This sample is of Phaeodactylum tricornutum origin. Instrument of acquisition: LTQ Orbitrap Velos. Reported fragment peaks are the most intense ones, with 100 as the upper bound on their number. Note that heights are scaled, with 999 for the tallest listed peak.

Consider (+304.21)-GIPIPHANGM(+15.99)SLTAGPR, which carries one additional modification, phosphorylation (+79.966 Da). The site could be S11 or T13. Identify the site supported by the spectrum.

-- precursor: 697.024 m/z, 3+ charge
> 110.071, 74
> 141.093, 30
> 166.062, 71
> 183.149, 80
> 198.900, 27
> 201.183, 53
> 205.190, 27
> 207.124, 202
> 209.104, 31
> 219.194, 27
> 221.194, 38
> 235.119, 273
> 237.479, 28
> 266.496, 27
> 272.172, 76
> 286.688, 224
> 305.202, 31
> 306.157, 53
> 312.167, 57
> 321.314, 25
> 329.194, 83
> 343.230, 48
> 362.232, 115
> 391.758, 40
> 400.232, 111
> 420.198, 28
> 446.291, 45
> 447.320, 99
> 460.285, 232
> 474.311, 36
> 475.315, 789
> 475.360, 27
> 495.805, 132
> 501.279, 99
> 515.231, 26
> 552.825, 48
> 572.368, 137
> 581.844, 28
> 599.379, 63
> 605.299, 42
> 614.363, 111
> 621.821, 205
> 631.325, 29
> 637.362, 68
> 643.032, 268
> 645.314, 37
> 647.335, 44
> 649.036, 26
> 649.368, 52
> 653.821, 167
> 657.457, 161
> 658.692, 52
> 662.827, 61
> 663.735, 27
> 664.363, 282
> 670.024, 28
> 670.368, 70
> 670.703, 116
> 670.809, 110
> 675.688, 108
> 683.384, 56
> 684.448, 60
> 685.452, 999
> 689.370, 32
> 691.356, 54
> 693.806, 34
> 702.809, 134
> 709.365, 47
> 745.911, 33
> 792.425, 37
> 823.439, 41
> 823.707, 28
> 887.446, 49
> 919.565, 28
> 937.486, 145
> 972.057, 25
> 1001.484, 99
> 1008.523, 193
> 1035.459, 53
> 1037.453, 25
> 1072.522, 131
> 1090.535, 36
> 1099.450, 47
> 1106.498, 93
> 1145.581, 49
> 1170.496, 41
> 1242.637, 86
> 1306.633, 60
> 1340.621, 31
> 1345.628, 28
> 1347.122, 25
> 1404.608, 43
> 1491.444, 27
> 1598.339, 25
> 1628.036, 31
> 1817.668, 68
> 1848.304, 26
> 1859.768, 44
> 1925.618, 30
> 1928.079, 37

Putting the modification on S11 matches y5 at 501.279 and y6 at 614.363; putting it on T13 does not. So it is S11: (+304.21)-GIPIPHANGM(+15.99)S(+79.97)LTAGPR.

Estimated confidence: 99%
Interpreted peaks: 110.071 imm(H), 207.124 internal PH-CO, 209.104 internal HA, 235.119 internal PH, 272.172 y2, 306.157 internal PHA, 312.167 y3-NH3, 329.194 y3, 362.232 b1, 400.232 y4, 420.198 internal PHAN, 447.320 a2, 460.285 b6(2+), 475.315 b2, 495.805 b7(2+), 501.279 y5, 552.825 b8(2+), 572.368 b3, 605.299 y12-H3PO4(2+), 614.363 y6, 653.821 y13-H3PO4(2+), 657.457 a4, 664.363 precursor-H3PO4(3+), 670.809 y13-CH4SO(2+), 675.688 precursor-CH4SO(3+), 683.384 y7-H3PO4, 685.452 b4, 689.370 b11-H3PO4(2+), 691.356 precursor-NH3(3+), 693.806 y13-H2O(2+), 702.809 y13(2+), 745.911 b12-H3PO4(2+), 887.446 y9-H3PO4, 919.565 b6, 1001.484 y10-H3PO4, 1035.459 y10-CH4SO, 1072.522 y11-H3PO4, 1099.450 y10, 1106.498 y11-CH4SO, 1170.496 y11, 1306.633 y13-H3PO4, 1340.621 y13-CH4SO, 1404.608 y13